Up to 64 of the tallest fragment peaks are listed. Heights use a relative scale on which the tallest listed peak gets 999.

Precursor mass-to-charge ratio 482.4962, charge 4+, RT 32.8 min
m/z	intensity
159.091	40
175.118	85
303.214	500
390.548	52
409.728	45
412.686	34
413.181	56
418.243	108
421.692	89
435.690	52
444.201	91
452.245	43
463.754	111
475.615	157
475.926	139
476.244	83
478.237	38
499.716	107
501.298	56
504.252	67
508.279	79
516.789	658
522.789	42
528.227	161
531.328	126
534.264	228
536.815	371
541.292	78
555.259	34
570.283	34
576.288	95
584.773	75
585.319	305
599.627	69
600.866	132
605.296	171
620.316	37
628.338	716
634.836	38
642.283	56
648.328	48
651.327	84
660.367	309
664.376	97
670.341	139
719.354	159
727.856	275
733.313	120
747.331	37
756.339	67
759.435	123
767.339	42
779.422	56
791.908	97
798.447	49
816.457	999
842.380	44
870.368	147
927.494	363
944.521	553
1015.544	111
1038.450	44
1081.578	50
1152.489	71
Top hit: LSGSKDSNGHQGVELDKR
Match confidence: high
PTMs: none; Precursor mass error: +0.1 ppm; Share of listed intensity explained: 46%; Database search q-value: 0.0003; Species: Mus musculus; Measured neutral mass: 1925.956 Da
Annotated peaks: y(1) 175.118 | y(2) 303.214 | y(3) 418.243 | y(4) 531.328 | y(5) 660.367 | y(6) 759.435 | y(7) 816.457 | y(8) 944.521 | y(9) 1081.578 | y(9)²⁺ 541.292 | y(12)²⁺ 670.341 | y(13)²⁺ 727.856 | y(14)²⁺ 791.908 | y(16)³⁺ 576.288 | y(17)³⁺ 605.296 | b(12)²⁺ 584.773 | y(7)-H2O 798.447 | y(8)-NH3 927.494 | y(8)-H2O²⁺ 463.754 | b(6)-H2O 570.283 | parent-NH3⁴⁺ 478.237

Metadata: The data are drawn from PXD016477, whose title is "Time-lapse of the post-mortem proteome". Taxonomy: Mus musculus. Sample conditions: strain: CBB6F1; material: mandible (dentary); genotype: wild type; treatment: post-mortem at 21 °C; time: 24 h post-mortem. Proteolysis: trypsin. Mass spectrometer: Q Exactive.